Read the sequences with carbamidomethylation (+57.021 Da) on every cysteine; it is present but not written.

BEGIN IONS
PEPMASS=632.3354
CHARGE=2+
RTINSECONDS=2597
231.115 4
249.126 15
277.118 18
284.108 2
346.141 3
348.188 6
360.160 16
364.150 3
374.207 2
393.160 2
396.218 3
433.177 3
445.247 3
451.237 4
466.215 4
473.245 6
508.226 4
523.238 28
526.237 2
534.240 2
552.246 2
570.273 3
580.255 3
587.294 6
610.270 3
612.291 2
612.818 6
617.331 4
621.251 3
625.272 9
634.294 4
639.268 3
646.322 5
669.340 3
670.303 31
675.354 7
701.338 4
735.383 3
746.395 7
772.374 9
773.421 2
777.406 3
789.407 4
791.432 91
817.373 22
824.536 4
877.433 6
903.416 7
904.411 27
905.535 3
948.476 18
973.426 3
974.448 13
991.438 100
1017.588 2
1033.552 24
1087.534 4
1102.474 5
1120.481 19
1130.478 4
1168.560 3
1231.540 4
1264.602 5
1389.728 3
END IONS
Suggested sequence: MVEIPGETFLK - fairly confident, 90%
Chemical formula: C58H94N12O17S; Monoisotopic mass: 1262.6581 Da; Mass error: -1.4 ppm; Intensity explained: 24%; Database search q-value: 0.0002; Protein: NAD kinase (nadK, A5FJ93); Protein positions: 270-280; Organism: Flavobacterium johnsoniae
Fragment annotation: b2 (231.115), b3 (360.160), y7^2+ (396.218), a4 (445.247), b4 (473.245), y7-H2O (773.421), y7 (791.432), y9 (1033.552)

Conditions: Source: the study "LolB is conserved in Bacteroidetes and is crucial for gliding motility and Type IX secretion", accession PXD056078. The biological source of the sample is Flavobacterium johnsoniae. Membranes pelleted by ultracentrifugation, inner membrane solubilized with N-lauroylsarcosine; FASP trypsin digestion; nanoElute2 60 min gradient, C18 25 cm column; timsTOF Pro PASEF; PEAKS label-free quantification. The proteins underwent trypsin digestion. Spectrometer: timsTOF Pro.